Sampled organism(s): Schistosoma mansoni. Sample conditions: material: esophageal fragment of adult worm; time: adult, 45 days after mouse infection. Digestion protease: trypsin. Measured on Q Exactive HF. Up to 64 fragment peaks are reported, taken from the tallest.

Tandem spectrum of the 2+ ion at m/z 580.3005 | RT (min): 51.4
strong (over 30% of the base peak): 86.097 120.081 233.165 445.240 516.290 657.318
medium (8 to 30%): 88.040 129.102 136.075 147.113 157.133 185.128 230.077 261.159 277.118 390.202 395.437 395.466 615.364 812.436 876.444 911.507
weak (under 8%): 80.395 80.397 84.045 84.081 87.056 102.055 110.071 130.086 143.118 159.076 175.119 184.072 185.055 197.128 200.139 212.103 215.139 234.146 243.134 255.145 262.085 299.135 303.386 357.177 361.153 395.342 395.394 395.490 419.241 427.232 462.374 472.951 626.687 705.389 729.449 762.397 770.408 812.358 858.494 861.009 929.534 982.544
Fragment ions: 84.045 is imm. E-H2O, 84.081 is imm. K-NH3, 86.097 is imm. L/I, 87.056 is imm. N, 88.040 is imm. D, 102.055 is imm. E, 120.081 is imm. F, 129.102 is y1-H2O, 130.086 is y1-NH3, 147.113 is y1, 212.103 is int. PN, 215.139 is int. EI-CO, 233.165 is a2, 234.146 is y2, 243.134 is int. EI, 261.159 is b2, 277.118 is int. FE, 299.135 is int. PNS, 390.202 is b3, 427.232 is y4-H2O, 445.240 is y4, 657.318 is y6, 770.408 is y7
Proposed peptide: IFEIPDPNSK
Match probability: 98%
Elemental formula: C53H82N12O17 | Precursor error: -4.9 ppm | Intensity explained: 54% | Bond coverage: 6 of 9 | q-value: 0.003 | From protein: LTD domain-containing protein (A0A5K4FB57) | Protein positions: 463-472 | Taxon: Schistosoma mansoni | Residues whose order the peaks leave open: I1-F2, P5-D6, P7-N8